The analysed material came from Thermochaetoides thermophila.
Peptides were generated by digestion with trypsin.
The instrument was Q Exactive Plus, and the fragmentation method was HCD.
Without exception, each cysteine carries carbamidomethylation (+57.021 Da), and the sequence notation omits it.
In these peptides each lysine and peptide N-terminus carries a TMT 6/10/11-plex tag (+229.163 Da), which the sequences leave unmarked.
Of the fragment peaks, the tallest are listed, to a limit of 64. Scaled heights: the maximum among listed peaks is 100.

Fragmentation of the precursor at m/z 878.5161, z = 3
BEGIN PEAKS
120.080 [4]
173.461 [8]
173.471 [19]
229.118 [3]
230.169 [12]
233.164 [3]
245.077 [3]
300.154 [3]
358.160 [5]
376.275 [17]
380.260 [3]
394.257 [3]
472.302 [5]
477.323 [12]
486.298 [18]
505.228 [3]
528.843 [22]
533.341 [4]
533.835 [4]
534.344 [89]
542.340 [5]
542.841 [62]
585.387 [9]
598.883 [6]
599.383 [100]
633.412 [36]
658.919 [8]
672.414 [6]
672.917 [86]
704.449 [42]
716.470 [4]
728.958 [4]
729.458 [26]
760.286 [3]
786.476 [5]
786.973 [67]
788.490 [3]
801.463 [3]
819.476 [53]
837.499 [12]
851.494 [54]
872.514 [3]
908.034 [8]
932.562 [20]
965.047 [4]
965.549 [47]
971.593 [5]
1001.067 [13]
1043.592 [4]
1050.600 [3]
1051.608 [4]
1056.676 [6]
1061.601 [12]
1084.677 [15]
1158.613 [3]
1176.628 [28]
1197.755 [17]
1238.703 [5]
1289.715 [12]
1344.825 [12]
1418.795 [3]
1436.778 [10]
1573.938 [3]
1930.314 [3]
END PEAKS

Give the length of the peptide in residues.
Number of residues: 18.

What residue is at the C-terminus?
K, that is, lysine.

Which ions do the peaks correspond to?
| m/z | ion |
|---|---|
| 120.080 | immonium F |
| 229.118 | int ID |
| 230.169 | intact tag |
| 245.077 | int DE |
| 300.154 | int LDA |
| 358.160 | int IDE |
| 376.275 | y1 |
| 394.257 | b3^2 |
| 477.323 | y2 |
| 486.298 | b5^2 |
| 505.228 | int FIDE |
| 533.835 | b6-H2O^2 |
| 534.344 | y3 |
| 542.841 | b6^2 |
| 599.383 | b7^2 |
| 633.412 | y4 |
| 672.917 | b8^2 |
| 704.449 | y5 |
| 716.470 | b2 |
| 729.458 | b9^2 |
| 786.973 | b10^2 |
| 801.463 | y6-H2O |
| 819.476 | y6 |
| 851.494 | b11^2 |
| 872.514 | precursor-H2O^3 |
| 908.034 | b12^2 |
| 932.562 | y7 |
| 965.549 | b13^2 |
| 971.593 | b5 |
| 1001.067 | b14^2 |
| 1043.592 | y8-H2O |
| 1050.600 | b15^2 |
| 1056.676 | a6 |
| 1061.601 | y8 |
| 1084.677 | b6 |
| 1158.613 | y9-H2O |
| 1176.628 | y9 |
| 1197.755 | b7 |
| 1289.715 | y10 |
| 1344.825 | b8 |
| 1436.778 | y11 |

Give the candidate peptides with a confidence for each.
EKAPSIIFIDELDAVGTK
Reliability: probable, 95%

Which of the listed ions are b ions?
b2, b3, b5, b6, b7, b8, b9, b10, b11, b12, b13, b14 and b15.

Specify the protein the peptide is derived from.
26S proteasome regulatory subunit 6A (CTHT_0034780, G0S6F9, Chaetomium thermophilum), residues 294 to 311.